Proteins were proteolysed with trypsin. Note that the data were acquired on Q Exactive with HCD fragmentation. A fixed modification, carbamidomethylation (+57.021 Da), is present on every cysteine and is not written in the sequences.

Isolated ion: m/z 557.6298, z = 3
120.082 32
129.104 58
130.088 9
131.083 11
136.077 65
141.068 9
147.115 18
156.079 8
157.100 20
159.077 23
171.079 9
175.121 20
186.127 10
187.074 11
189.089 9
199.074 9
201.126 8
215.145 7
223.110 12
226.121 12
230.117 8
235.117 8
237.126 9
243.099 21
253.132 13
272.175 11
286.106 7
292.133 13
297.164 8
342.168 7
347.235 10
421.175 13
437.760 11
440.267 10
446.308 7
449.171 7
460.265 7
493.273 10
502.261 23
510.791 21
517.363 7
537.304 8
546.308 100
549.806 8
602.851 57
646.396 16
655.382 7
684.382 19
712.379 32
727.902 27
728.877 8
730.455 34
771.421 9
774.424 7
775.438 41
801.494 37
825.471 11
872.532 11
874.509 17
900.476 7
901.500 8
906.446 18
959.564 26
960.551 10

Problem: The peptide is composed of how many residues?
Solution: Length: 14 residues.

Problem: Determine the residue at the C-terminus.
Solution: R, arginine.

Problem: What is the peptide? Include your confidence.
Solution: ESSYIATQYSLRPR
Est. probability: 0.99
Alternatives: n/a

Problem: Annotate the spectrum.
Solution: 175.121 is y1 +R, 272.175 is y2 +P, 460.265 is y7++, 510.791 is y8++ +T, 546.308 is y9++ +A, 602.851 is y10++ +I, 684.382 is y11++ +Y, 727.902 is y12++ +S, 771.421 is y13++ +S, 901.500 is y7-H2O, 537.304 is y9-H2O++, 199.074 is b2-H2O, 286.106 is b3-H2O, 449.171 is b4-H2O, 189.089 is a2, 136.077 is imm. Y

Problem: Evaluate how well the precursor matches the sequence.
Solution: The m/z calculates to 557.6214, so the error is +15.1 ppm.